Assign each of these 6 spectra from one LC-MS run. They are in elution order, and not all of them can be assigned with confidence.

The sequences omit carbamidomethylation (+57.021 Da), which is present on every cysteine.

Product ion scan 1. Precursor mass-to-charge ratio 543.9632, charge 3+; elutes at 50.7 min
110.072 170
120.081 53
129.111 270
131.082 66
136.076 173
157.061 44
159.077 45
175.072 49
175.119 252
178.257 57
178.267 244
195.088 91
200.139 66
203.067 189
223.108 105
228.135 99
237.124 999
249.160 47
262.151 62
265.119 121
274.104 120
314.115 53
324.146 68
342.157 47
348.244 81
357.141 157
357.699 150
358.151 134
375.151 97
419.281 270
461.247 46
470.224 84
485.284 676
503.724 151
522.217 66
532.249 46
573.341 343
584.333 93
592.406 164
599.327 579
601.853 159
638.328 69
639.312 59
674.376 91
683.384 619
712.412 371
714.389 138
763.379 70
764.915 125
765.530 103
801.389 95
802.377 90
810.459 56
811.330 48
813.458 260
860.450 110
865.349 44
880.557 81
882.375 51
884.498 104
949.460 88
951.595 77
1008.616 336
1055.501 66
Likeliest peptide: unidentified
Part of the spectrum fits: SDATLNPGGVR [z=2] - 175.119 (y1); 203.067 (b2); 274.104 (b3); 375.151 (b4); 485.284 (y5); 599.327 (y6); 712.412 (y7); 813.458 (y8); 884.498 (y9)

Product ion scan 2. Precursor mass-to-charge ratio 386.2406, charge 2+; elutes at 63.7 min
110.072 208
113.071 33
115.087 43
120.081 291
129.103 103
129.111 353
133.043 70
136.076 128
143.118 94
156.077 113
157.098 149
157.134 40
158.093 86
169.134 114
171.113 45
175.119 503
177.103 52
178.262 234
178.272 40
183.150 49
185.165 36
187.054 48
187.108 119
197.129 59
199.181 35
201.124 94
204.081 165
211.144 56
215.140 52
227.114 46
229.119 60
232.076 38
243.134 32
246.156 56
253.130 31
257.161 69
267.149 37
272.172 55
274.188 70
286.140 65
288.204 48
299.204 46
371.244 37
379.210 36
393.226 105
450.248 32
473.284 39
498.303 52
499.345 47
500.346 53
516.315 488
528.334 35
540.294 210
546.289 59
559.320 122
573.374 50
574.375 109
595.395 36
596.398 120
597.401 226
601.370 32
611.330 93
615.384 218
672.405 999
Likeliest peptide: VGVEIVR, good
Annotated peaks: 175.119 (y1); 274.188 (y2); 516.315 (y4); 615.384 (y5); 672.405 (y6); 157.098 (b2); 158.093 (y1-17); 257.161 (y2-17); 498.303 (y4-18); 129.103 (a2); 286.140 (GVE internal)

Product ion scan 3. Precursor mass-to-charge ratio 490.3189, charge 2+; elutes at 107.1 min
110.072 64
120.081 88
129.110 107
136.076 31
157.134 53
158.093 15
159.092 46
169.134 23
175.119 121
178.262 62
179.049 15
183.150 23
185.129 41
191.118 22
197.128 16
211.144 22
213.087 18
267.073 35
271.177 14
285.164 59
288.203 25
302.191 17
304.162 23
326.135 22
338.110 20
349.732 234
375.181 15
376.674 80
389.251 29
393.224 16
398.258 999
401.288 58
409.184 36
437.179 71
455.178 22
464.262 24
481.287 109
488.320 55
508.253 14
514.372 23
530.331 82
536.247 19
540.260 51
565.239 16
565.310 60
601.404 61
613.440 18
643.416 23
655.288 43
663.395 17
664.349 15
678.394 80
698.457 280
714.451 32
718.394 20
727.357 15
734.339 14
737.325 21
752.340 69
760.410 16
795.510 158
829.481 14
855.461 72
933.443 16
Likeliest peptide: LAPPLVITR, good
Annotated peaks: 175.119 (y1); 389.251 (y3); 488.320 (y4); 601.404 (y5); 698.457 (y6); 349.732 (y6^2+); 795.510 (y7); 398.258 (y7^2+); 185.129 (b2); 158.093 (y1-17); 157.134 (a2); 183.150 (PL-28 internal); 211.144 (PL internal)

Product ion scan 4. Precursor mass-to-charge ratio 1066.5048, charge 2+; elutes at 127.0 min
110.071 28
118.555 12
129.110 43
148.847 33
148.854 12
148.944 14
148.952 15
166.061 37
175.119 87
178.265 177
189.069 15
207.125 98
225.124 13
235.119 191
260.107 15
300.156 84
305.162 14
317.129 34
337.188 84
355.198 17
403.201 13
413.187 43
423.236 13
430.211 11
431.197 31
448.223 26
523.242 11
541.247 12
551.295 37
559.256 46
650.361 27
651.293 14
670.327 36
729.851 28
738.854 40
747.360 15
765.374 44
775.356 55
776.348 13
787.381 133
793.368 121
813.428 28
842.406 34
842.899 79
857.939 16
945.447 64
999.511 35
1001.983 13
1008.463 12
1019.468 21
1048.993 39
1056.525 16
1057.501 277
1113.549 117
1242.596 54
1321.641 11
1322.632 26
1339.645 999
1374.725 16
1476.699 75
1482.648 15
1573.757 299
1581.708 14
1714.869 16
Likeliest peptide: ELGMQPHPEGGWYVQTFR, firm
Annotated peaks: 175.119 (y1); 423.236 (y3); 551.295 (y4); 650.361 (y5); 813.428 (y6); 999.511 (y7); 1056.525 (y8); 1113.549 (y9); 1242.596 (y10); 1339.645 (y11); 670.327 (y11^2+); 1476.699 (y12); 738.854 (y12^2+); 1573.757 (y13); 787.381 (y13^2+); 945.447 (y16^2+); 1001.983 (y17^2+); 300.156 (b3); 431.197 (b4); 559.256 (b5); 793.368 (b7); 1019.468 (b9); 1482.648 (b13); 1581.708 (b14); 305.162 (y2-17); 1321.641 (y11-18); 1322.632 (y11-17); 729.851 (y12-18^2+); 842.406 (y14-18^2+); 842.899 (y14-17^2+); 225.124 (b2-18); 413.187 (b4-18); 541.247 (b5-18); 775.356 (b7-18); 776.348 (b7-17); 651.293 (b12-18^2+); 403.201 (a4); 765.374 (a7); 1057.501 (p-18^2+); 189.069 (GM internal); 207.125 (PH-28 internal); 235.119 (PH internal); 260.107 (MQ internal); 317.129 (GMQ internal); 430.211 (LGMQ internal); 110.071 (immonium H)

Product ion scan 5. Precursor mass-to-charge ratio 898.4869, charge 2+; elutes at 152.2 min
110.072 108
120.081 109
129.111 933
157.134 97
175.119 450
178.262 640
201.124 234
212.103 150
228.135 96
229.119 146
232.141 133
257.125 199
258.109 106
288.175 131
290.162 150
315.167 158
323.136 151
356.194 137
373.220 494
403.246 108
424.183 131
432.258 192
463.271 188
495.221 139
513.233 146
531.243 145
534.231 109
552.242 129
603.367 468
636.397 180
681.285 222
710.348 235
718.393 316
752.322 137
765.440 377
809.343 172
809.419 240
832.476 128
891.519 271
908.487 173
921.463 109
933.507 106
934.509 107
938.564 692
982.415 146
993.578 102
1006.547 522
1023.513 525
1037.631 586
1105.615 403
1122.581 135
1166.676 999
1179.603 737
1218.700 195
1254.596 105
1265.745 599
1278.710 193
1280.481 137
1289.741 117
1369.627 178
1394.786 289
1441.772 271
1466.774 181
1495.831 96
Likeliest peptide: not identified

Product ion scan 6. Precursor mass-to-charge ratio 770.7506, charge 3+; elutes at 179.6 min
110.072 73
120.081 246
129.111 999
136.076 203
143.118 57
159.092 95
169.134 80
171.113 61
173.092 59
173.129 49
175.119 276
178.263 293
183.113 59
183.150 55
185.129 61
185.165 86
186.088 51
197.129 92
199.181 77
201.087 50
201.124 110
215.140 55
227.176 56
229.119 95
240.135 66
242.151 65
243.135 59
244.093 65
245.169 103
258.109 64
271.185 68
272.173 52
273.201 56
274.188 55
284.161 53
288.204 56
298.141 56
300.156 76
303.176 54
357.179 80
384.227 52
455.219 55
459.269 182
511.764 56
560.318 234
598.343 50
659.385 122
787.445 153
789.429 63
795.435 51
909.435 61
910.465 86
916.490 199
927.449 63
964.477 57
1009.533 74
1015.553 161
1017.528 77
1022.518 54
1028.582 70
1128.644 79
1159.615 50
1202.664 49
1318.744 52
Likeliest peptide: AAPVSGADEIASLLVEQVTGQVR, good
Annotated peaks: 175.119 (y1); 274.188 (y2); 459.269 (y4); 560.318 (y5); 659.385 (y6); 787.445 (y7); 916.490 (y8); 1015.553 (y9); 1128.644 (y10); 240.135 (b3); 964.477 (b11-18); 244.093 (GAD internal); 284.161 (PVS internal); 357.179 (VEQ internal)

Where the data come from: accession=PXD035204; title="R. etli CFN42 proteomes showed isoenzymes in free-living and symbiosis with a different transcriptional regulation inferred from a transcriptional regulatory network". Taxonomy: Rhizobium etli CFN 42. The proteins underwent trypsin digestion. Spectra from LTQ, fragmentation method HCD.